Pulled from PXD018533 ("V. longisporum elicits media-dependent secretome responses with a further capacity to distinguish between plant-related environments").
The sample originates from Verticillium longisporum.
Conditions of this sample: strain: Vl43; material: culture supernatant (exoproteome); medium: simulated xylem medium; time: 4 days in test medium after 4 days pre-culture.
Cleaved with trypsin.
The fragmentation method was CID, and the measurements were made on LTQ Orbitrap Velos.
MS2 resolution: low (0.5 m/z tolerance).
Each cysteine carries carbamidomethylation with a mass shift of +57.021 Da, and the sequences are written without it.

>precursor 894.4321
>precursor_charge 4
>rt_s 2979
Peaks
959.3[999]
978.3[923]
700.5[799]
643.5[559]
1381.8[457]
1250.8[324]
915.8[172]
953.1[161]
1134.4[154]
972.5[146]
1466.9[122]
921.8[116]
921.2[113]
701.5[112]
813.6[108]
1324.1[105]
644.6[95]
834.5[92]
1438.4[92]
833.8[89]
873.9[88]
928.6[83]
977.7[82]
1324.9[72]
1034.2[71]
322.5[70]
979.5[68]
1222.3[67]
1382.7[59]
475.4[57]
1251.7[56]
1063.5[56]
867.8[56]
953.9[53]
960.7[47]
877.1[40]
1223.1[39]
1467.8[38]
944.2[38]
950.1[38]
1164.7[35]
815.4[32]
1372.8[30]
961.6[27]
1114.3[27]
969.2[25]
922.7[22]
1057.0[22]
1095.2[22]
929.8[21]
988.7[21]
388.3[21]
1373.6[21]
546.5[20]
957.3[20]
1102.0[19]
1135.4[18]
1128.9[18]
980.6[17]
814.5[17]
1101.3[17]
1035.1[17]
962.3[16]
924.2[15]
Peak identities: [(388.3, "y3"), (546.5, "y5"), (643.5, "y6"), (322.5, "y6^2+"), (700.5, "y7"), (813.6, "y8"), (928.6, "y9"), (978.3, "y19^2+"), (953.1, "b18^2+"), (988.7, "b19^2+"), (1114.3, "b21^2+"), (1164.7, "b22^2+"), (1222.3, "b23^2+"), (1250.8, "b24^2+"), (834.5, "b24^3+"), (1324.1, "b25^2+"), (1381.8, "b26^2+"), (921.8, "b26^3+"), (1438.4, "b27^2+"), (959.3, "b27^3+"), (1466.9, "b28^2+"), (1134.4, "b33^3+"), (969.2, "y19-18^2+"), (944.2, "b18-18^2+"), (1372.8, "b26-18^2+"), (644.6, "y6 iso1"), (701.5, "y7 iso1"), (814.5, "y8 iso1"), (929.8, "y9 iso1")]
What it could be:
* DITYSDLTLHSVSTSANVAHNTDGFDIGPASNVR	high
Modified residues: none
Monoisotopic mass: 3573.6972 Da
Precursor error: +0.6 ppm
Intensity explained: 77%
Precursor neutral mass: 3573.699 Da
Order not shown by the fragments: D1-S15, A16-V18, H20-N21, A30-S31, N32-V33